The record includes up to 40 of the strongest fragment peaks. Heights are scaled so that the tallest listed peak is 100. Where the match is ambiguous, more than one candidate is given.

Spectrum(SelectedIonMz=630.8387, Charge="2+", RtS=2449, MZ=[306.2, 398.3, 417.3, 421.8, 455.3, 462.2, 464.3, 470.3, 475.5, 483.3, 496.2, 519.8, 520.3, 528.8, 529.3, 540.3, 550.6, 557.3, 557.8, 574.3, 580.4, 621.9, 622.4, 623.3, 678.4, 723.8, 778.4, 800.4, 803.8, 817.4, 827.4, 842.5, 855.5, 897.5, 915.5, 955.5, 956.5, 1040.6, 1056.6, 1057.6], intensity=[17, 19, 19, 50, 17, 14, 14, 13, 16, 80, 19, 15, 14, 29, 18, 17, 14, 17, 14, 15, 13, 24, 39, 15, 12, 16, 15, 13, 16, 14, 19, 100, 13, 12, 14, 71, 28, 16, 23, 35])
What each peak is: {"y(2)": 306.2, "b(7)^2+": 421.8, "a(4)": 455.3, "b(4)": 483.3, "b(9)^2+": 528.8, "b(5)": 580.4, "parent-H2O^2+": 621.9, "y(6)": 778.4, "b(7)": 842.5, "b(8)": 955.5, "b(8) isotope": 956.5, "b(9)": 1056.6}
Match: VRNLPFDLTW 99%
Mods: none
Elemental formula: C60H89N15O15
Theoretical neutral mass: 1259.6663 Da
Explained intensity: 50%
Backbone bonds with an ion: 5 of 9
From protein: Myelin expression factor 2 (MYEF2, Q9P2K5)
Species: Homo sapiens
Order taken from the database: V1-L4, F6-D7

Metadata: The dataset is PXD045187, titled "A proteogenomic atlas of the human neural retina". The sample derives from Homo sapiens. The proteins were cleaved with chymotrypsin. MS instrument: timsTOF Pro 2. Fragments were measured at unit resolution, so match them within 0.5 m/z.